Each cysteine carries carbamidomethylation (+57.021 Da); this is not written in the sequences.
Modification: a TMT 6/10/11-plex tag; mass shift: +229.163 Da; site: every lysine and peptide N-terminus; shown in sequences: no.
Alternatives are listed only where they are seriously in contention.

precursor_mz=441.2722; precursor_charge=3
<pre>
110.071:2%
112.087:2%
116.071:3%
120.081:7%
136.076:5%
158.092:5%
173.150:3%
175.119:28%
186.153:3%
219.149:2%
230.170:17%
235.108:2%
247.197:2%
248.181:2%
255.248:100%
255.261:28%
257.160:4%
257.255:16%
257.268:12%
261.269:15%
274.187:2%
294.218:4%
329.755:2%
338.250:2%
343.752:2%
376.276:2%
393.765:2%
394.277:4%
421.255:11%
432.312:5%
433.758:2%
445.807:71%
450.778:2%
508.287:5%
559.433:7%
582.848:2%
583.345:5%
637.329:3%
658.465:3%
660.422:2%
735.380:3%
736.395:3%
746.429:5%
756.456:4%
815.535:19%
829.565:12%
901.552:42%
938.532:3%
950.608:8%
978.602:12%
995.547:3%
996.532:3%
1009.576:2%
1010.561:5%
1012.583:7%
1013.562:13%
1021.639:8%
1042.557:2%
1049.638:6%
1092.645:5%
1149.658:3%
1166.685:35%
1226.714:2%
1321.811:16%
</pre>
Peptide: KAQDFVR
Estimated confidence: secure
Calculated mass: 1320.7920 Da | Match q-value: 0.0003
Labelled peaks: Imm-R-NH3 (112.087); Imm-F (120.081); y1-NH3 (158.092); y1 (175.119); tag ion (230.170); y2-NH3 (257.160); y2 (274.187); b1++ (294.218); b3++ (393.765); y3 (421.255); a1 (559.433); b2 (658.465); y6 (735.380); b4 (901.552)
Likely co-fragmented peptide: KVEYAVR, charge 3, m/z 441.61; its peaks: y4 (508.287); y5 (637.329); y6 (736.395); b3 (815.535); b4 (978.602); b5 (1049.638)

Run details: The origin of the sample is Cyprinodon variegatus. Recorded for this sample: run type: fraction series; material: liver; sex: male; TMT mix: 5 ethinyl estradiol 100 ng/L pools and 5 solvent control (DMSO) pools; time: 7 days exposure. Proteolytic enzyme: trypsin. Mass spectrometer used: LTQ Orbitrap Elite.